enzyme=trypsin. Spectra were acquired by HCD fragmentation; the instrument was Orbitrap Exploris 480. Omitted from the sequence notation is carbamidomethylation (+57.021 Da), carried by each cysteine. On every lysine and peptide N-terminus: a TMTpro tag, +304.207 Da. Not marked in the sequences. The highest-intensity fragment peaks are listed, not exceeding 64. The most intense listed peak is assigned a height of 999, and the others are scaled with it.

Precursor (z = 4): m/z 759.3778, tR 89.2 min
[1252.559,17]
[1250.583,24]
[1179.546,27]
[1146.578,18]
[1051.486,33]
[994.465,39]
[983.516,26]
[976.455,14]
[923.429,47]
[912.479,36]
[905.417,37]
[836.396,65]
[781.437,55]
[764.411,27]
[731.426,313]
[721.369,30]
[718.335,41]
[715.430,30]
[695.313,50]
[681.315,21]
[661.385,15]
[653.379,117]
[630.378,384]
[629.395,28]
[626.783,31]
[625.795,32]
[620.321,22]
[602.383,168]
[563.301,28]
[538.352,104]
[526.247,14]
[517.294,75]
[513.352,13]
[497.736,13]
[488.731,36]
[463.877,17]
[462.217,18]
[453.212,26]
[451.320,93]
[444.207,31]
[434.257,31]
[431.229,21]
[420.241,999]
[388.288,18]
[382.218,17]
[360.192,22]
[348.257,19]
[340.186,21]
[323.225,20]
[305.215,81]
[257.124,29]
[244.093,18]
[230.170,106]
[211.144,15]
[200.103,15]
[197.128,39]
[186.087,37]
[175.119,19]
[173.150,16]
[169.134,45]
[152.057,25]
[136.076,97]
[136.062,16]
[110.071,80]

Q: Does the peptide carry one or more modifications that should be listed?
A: None to report.

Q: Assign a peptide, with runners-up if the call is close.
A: EEGTDSAGQAQGIGSPVYAMQDSK
Estimated probability: 0.99

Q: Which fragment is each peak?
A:
653.379: y3
538.352: y2
136.076: immonium Y
451.320: y1
305.215: intact tag
836.396: b5
781.437: y4
923.429: b6
994.465: b7
905.417: b6-H2O
912.479: y5
1051.486: b8
434.257: b1
721.369: b4
257.124: AGQ internal
563.301: b2
1179.546: b9
764.411: y4-NH3
983.516: y6
1250.583: b10
360.192: PVY internal
620.321: b3
431.229: PVYA internal
1146.578: y7
382.218: y4-H2O^2+
976.455: b7-H2O